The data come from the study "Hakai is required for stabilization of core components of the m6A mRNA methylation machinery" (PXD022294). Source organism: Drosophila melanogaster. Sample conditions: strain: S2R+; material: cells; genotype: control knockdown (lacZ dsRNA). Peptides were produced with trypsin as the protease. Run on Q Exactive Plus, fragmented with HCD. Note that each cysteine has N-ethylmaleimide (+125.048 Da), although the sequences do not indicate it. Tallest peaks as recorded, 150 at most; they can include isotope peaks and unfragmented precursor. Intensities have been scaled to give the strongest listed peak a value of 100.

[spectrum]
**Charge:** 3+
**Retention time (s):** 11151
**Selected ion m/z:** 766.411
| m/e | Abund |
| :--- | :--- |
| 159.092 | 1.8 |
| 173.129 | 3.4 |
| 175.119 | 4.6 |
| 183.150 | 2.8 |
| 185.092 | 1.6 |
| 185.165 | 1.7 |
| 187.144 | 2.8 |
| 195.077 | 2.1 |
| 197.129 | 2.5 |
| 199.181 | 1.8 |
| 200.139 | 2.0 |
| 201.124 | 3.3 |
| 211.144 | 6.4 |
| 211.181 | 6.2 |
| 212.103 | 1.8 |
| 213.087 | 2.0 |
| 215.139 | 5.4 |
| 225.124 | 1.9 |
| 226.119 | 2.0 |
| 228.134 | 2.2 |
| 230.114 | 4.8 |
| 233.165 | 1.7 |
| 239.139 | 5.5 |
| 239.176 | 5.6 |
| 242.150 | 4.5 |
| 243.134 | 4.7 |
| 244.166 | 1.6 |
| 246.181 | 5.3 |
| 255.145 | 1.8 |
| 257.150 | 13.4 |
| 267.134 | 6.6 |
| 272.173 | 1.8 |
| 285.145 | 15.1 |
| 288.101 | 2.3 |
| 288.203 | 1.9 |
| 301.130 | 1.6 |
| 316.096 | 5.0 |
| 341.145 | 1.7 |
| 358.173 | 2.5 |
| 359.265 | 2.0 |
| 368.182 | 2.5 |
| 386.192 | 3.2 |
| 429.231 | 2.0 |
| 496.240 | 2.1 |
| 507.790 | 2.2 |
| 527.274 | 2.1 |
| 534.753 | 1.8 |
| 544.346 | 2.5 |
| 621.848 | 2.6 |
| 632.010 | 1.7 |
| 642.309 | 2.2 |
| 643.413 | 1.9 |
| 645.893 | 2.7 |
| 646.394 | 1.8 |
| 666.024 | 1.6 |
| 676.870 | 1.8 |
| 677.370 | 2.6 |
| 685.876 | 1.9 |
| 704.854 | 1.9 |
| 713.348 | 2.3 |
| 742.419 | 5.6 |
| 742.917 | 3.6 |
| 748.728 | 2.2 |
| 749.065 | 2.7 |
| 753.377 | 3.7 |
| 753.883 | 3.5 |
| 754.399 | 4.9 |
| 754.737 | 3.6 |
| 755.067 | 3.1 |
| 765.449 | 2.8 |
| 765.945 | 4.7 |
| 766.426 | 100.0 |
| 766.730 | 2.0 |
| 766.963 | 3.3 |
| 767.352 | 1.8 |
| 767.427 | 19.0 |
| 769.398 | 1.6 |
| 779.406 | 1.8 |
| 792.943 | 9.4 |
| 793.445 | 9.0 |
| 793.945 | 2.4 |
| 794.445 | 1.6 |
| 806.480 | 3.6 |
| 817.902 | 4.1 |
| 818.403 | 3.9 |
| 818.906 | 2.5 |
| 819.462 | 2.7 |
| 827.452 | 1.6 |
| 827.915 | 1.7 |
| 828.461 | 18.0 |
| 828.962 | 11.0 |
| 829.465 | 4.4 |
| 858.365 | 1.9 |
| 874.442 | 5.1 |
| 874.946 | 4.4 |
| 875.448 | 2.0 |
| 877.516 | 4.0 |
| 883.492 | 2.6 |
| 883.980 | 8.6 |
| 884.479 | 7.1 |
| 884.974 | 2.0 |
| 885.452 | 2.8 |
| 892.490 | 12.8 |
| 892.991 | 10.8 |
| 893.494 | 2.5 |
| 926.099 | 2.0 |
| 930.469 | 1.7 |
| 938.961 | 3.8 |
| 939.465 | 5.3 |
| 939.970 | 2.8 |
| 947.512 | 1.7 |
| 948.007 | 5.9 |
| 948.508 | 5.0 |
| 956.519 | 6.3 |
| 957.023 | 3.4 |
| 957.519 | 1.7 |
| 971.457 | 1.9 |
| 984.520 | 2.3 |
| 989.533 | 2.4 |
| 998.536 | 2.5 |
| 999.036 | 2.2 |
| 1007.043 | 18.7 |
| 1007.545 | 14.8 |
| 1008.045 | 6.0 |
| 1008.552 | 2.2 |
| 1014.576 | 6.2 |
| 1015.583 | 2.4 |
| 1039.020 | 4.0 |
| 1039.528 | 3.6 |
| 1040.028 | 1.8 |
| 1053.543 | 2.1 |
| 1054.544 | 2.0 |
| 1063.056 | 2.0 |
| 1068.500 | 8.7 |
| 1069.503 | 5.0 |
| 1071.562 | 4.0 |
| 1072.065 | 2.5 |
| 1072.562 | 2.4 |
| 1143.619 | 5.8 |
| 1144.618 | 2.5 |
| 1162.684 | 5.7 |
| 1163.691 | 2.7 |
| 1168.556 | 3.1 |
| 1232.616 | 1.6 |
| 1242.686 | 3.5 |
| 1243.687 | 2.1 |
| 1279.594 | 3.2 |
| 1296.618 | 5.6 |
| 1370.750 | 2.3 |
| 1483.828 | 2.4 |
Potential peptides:
- (+42.01)-LETQQATLQVEHAYVNALVK (0.70)
Observed mass: 2296.211 Da
Labelled peaks: y2 246.181, y3 359.265, y5 544.346, y6 643.413, y7 806.480, y8 877.516, y9 1014.576, y9++ 507.790, y10 1143.619, y11 1242.686, y11++ 621.848, y12 1370.750, y12++ 685.876, y13 1483.828, y13++ 742.419, y14++ 792.943, y15++ 828.461, y16++ 892.490, y17++ 956.519, y18++ 1007.043, y19++ 1071.562, b2 285.145, b3 386.192, b5 642.309, b6 713.348, b14++ 827.915, y12-H2O++ 676.870, y15-H2O++ 819.462, y16-H2O++ 883.492, y16-NH3++ 883.980, y17-H2O++ 947.512, y17-NH3++ 948.007, y18-NH3++ 998.536, y19-NH3++ 1063.056, b2-H2O 267.134, b3-H2O 368.182, b4-H2O 496.240, a2 257.150, TL-CO internal 187.144, TL-H2O internal 197.129, QV-CO internal 200.139, TQ-H2O internal 212.103, TL internal 215.139, QV internal 228.134, TQ internal 230.114, LQ internal 242.150, TQQ internal 358.173, y12-H2O++ iso1 677.370, y13++ iso1 742.917, y14++ iso1 793.445, y14++ iso2 793.945, y14++ iso3 794.445, y15++ iso1 828.962, y15++ iso2 829.465, y16-NH3++ iso1 884.479, y16-NH3++ iso2 884.974, y16++ iso1 892.991, y16++ iso2 893.494, y17-NH3++ iso1 948.508, y17++ iso1 957.023, y17++ iso2 957.519, y18-NH3++ iso1 999.036, y18++ iso1 1007.545, y18++ iso2 1008.045, y18++ iso3 1008.552, y9 iso1 1015.583, y19++ iso1 1072.065, y19++ iso2 1072.562, y10 iso1 1144.618, y11 iso1 1243.687